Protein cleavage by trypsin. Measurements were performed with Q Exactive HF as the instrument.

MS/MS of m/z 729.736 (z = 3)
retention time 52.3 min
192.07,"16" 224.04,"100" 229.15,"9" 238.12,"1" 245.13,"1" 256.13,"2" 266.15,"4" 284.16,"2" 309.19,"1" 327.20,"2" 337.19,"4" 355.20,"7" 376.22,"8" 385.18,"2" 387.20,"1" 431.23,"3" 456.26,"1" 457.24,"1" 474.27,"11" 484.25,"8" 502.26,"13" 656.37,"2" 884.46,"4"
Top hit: AIVGAGPGSLGPVNLPMPVVADR
Match probability: 60%
Lower-ranked matches: n/a
Precursor neutral mass: 2186.186 Da
Peak identities: y6 656.37, y8 884.46